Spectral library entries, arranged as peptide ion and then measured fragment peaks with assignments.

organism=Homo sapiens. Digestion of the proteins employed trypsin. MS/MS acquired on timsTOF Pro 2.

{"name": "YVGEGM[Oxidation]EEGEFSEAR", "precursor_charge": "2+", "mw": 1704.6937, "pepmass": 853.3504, "productMz": [235.154,320.162,343.154,449.208,462.222,474.273,537.197,579.935,609.295,614.301,619.234,629.251,636.266,656.113,669.710,684.265,688.253,693.741,694.155,706.269,711.233,714.781,722.785,729.354,739.349,747.315,758.319,762.197,771.965,772.330,782.305,794.831,795.358,797.368,797.818,811.877,812.376,821.855,830.848,834.866,838.843,844.855,844.954,855.361,882.340,902.521,924.407,950.350,969.346,1035.427,1053.447,1097.393,1257.504,1347.515,1379.555,1414.259,1425.536,1443.576,1451.743,1612.720,1641.699,1689.699,1705.688,2104.197], "height": [3,2,1,2,3,1,1,1,2,2,1,2,2,1,1,1,2,2,1,1,1,2,6,2,2,2,1,2,1,3,4,1,11,5,1,1,6,1,1,1,3,4,1,5,1,2,10,1,2,4,11,2,7,1,2,1,5,23,3,2,3,5,100,3], "label": ["","b3","","b4","y4","","","","y5","","","y11²⁺","","","","","","","","","","","","","","","","","","","b7","","y7","","","","","","","","","parent-NH3²⁺","","","","","y8","b9-H2O","","y9-H2O","y9","b10","y11","","","","y13-H2O","y13","","","","","parent",""]}
Estimated probability: 99%